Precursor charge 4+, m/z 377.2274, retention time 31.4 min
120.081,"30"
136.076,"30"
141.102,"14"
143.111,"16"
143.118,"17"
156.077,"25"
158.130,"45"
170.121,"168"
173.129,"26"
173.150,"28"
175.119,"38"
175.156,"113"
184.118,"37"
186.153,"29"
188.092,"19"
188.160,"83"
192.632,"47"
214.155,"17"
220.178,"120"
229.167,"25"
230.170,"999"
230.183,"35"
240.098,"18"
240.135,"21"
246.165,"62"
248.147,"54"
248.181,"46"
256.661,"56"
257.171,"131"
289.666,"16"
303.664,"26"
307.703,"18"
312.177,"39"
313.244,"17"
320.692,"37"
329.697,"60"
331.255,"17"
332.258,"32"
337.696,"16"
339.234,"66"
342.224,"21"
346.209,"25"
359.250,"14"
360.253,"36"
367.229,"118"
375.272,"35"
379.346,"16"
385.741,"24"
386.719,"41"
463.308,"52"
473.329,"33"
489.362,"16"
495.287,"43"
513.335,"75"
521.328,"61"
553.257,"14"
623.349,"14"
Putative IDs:
1. [TMT6plex]-HQQLSGLHK[TMT6plex] - probable
PTMs: a TMT 6/10/11-plex tag on the N-terminus and a TMT 6/10/11-plex tag on K9
Molecular formula: C61[13C]8H114N18[15N]2O17
Theoretical neutral mass: 1504.8880 Da
Mass error: -5.0 ppm
Protein: RNA-binding protein 10 (Rbm10, Q99KG3)
Protein's organism: Mus musculus
Neutral mass: 1504.880 Da
Stretches of unproven order: G6-L7, H8-K9
Fragment matches:
184.118,b1²⁺
230.170,whole tag
248.147,b2²⁺
257.171,y2²⁺
303.664,b3-NH3²⁺
312.177,b3²⁺
339.234,a1
342.224,y4²⁺
359.250,y1-NH3
367.229,b1
385.741,y5²⁺
495.287,b2
513.335,y2
623.349,b3

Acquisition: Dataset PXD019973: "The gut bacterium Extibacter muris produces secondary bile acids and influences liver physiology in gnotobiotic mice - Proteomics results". The origin of the sample is Mus musculus. Sample conditions: material: liver. The peptides come from proteins digested with trypsin. MS used: Q Exactive HF.